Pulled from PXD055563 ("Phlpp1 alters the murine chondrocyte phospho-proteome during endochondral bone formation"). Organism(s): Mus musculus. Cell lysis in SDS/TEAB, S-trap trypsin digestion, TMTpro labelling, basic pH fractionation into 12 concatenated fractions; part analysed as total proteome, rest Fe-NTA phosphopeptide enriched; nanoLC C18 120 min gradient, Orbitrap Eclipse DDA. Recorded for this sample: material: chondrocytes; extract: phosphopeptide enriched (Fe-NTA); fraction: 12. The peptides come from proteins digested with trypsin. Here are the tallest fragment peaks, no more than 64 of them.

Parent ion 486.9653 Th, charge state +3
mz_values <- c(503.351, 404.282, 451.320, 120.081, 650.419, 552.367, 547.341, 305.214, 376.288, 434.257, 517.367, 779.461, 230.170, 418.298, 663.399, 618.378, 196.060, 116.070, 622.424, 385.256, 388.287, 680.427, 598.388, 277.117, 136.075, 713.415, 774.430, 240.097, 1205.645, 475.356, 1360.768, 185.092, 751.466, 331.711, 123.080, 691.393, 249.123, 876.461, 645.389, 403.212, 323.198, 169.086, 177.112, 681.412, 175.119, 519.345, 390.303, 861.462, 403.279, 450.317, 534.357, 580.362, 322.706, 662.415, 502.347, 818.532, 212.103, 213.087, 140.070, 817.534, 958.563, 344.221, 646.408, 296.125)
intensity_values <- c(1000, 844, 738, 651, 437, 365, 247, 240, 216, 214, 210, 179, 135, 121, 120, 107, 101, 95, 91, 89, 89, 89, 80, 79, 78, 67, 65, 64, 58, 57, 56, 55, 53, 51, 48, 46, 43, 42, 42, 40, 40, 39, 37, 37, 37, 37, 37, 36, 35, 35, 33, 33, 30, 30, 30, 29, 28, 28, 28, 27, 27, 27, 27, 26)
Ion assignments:
y1 +K(tmtpro): 451.32
y2 +T: 552.37
y3 +Q: 680.43
b1 +(tmtpro)-V: 404.28
b2 +V: 503.35
b3 +F: 650.42
b4 +E: 779.46
y2-H2O: 534.36
y3-H2O: 662.42
y3-NH3: 663.40
y3-H2O²⁺: 331.71
a1: 376.29
a2: 475.36
a3: 622.42
a4: 751.47
FE-CO internal: 249.12
FE internal: 277.12
imm. F: 120.08
whole tag: 305.21
Best match: (tmtpro)-VVFEQTK(tmtpro)
Confidence in the match: near certain, 99%
Alternatives: -
Mods: a TMTpro tag on the N-terminus and a TMTpro tag on K7
Chemical formula: C55[13C]14H113N11[15N]4O18
Calculated mass: 1457.8739 Da
Share of listed intensity explained: 65%
From protein: Triosephosphate isomerase (Tpi1, P17751)
Neutral mass: 1457.874 Da
Order not shown by the fragments: none